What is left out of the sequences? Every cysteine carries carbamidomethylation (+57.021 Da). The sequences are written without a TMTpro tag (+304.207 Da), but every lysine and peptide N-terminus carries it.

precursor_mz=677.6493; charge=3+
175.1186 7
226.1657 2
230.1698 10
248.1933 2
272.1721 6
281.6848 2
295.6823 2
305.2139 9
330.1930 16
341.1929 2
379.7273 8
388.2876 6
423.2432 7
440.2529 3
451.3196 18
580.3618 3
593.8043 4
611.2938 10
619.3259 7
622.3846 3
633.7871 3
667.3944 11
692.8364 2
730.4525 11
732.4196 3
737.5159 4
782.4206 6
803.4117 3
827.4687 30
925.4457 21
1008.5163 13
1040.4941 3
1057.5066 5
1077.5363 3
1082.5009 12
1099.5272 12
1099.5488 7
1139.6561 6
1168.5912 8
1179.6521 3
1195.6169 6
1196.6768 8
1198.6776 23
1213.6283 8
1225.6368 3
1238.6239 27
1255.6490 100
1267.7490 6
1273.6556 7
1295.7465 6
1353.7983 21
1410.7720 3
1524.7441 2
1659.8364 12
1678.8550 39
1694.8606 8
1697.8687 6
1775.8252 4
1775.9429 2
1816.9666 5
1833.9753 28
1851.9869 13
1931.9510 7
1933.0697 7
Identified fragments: 451.32 y1, 226.17 y1^2, 580.36 y2, 667.39 y3, 782.42 y4, 1008.52 y6, 295.68 b2^2, 1077.54 y7-H3PO4, 330.19 b3-H3PO4^2, 379.73 b4-H3PO4^2, 925.45 b5-H3PO4, 633.79 b8-H3PO4^2, 305.21 intact tag
Putative peptide: RES[Phospho]VS[Phospho]PEDSEK (prob. 0.99)
Formula: C66[13C]14H135N17[15N]4O35P2 | Calculated mass: 2029.9256 Da | Error: +0.2 ppm | Measured neutral mass: 2029.926 Da | Order not fixed by the main ion series: R1-E2, S3-S5, P6-E7

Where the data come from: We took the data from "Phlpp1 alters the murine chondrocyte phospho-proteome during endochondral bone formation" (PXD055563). The sample analysed here came from Mus musculus. The sample: material: chondrocytes; extract: phosphopeptide enriched (Fe-NTA); fraction: 03. Proteins were subjected to digestion with trypsin. MS/MS acquired on Orbitrap Fusion Lumos.